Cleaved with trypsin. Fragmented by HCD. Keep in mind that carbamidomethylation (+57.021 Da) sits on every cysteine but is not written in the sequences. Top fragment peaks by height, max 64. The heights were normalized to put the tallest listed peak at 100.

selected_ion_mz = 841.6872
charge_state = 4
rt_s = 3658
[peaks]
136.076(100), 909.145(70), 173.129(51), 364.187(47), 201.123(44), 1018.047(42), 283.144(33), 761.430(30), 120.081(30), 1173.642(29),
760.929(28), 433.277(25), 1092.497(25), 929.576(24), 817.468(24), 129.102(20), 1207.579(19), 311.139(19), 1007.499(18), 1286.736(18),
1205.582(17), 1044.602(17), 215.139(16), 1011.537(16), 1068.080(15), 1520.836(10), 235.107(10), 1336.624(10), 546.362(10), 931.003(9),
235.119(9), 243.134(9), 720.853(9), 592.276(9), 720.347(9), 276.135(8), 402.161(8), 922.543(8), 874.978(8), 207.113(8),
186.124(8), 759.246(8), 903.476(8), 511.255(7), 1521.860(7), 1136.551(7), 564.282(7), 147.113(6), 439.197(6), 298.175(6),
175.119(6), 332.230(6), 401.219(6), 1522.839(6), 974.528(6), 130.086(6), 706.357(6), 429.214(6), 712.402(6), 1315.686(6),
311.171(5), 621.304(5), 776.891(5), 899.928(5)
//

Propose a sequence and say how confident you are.
1. SIYFQPPSFYVSAQDLPHIEN[Deamidated]GGVAVLTGKK, 99%

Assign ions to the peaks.
136.076 -> Y immonium, 909.145 -> y26+++, 173.129 -> a2, 364.187 -> b3, 201.123 -> b2, 1018.047 -> y20++, 283.144 -> int YF-CO, 761.430 -> y15++ iso1, 120.081 -> F immonium, 1173.642 -> y12, 760.929 -> y15++, 433.277 -> y4, 929.576 -> y10, 817.468 -> y16++, 129.102 -> y1-H2O, 311.139 -> int YF, 1286.736 -> y13, 1044.602 -> y11, 215.139 -> int LT, 1520.836 -> y15, 235.107 -> int SF, 546.362 -> y5, 235.119 -> int PH, 243.134 -> int IE, 592.276 -> int PPSFY, 276.135 -> int FQ, 402.161 -> int SAQD, 874.978 -> y17++, 207.113 -> int SF-CO, 186.124 -> int GK, 511.255 -> b4, 147.113 -> y1, 439.197 -> int YFQ, 332.230 -> y3, 974.528 -> y19++, 130.086 -> y1-NH3, 429.214 -> int PPSF, 712.402 -> y14++, 621.304 -> b5-H2O

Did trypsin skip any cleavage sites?
Count: 1. Location: after K30.